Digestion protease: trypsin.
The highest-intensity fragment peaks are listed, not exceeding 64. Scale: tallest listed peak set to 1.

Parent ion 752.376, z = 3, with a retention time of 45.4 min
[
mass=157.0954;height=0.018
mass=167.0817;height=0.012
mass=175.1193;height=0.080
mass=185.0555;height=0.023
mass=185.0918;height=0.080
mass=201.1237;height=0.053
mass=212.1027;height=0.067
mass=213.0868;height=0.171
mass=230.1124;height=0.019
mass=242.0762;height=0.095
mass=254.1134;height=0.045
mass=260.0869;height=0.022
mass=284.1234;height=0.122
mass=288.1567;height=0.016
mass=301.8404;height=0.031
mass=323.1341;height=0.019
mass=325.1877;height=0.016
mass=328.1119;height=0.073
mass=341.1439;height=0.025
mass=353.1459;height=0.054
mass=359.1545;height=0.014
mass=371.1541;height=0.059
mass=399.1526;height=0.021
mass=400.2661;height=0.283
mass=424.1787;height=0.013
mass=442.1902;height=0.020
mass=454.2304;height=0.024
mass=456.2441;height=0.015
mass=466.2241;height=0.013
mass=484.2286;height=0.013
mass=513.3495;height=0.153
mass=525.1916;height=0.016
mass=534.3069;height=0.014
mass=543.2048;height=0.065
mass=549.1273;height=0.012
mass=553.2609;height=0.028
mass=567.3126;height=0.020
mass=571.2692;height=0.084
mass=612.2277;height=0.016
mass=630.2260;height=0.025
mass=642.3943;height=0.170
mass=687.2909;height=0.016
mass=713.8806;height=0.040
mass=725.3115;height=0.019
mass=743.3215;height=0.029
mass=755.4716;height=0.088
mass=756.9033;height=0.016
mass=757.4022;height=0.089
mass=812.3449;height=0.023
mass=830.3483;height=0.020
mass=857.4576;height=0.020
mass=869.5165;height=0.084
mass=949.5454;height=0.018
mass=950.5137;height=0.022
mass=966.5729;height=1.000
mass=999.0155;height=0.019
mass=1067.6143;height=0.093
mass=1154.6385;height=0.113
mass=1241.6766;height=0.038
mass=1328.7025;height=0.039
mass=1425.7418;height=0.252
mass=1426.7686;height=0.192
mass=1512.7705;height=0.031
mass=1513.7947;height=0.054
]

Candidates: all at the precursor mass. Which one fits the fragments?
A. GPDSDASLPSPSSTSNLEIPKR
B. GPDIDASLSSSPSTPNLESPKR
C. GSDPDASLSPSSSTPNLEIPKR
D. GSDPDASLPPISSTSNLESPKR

The answer is C. Matched fragment ions of the b and y series: 11 for A, 2 for B, 19 for C and 7 for D.

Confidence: 0.99
Annotation:
966.5729	y8
400.2661	y3
1425.7418	y13
213.0868	internal DP
642.3943	y5
513.3495	y4
284.1234	internal PDA
1154.6385	y10
242.0762	b3-H2O
1067.6143	y9
755.4716	y6
571.2692	internal PDASLS
869.5165	y7
175.1193	y1
185.0918	internal SP
328.1119	internal DPD
212.1027	internal PN
543.2048	b6
371.1541	internal PDAS
201.1237	internal SL
1328.7025	y12
1241.6766	y11
743.3215	b8
630.2260	b7
454.2304	internal PNLE
812.3449	b9-H2O
260.0869	b3
399.1526	internal DPDA
567.3126	internal PNLEI
830.3483	b9
725.3115	b8-H2O
157.0954	internal SP-CO
949.5454	y8-NH3
612.2277	b7-H2O
756.9033	y14^2+
325.1877	internal PNL
525.1916	b6-H2O
288.1567	internal SLS
359.1545	internal SPSS
534.3069	y9^2+
167.0817	internal SP-H2O